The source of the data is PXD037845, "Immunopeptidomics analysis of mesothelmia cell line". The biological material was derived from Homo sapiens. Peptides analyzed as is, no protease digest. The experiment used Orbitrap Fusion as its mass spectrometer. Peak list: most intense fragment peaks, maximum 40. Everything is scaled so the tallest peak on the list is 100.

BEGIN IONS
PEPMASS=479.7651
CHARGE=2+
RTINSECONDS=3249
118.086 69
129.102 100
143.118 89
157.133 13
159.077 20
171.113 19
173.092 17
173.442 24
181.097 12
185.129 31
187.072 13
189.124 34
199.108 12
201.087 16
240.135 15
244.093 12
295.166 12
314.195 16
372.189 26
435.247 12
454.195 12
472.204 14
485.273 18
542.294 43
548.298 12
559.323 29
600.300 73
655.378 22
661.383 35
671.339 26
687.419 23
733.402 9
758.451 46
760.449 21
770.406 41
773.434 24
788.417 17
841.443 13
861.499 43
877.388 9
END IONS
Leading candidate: GIKQDLDAV (firm)
Formula: C41H71N11O15
Monoisotopic mass: 957.5131 Da
Mass error: +2.6 ppm
Bonds covered: 5 of 8
Observed mass: 957.516 Da
Marked peaks:
| m/z | ion |
|---|---|
| 143.118 | a2 |
| 118.086 | y1 |
| 542.294 | b5 |
| 770.406 | b7 |
| 189.124 | y2 |
| 372.189 | int KQD |
| 655.378 | b6 |
| 171.113 | b2 |
| 485.273 | int IKQD |
| 788.417 | y7 |
| 472.204 | int QDLD |
| 841.443 | b8 |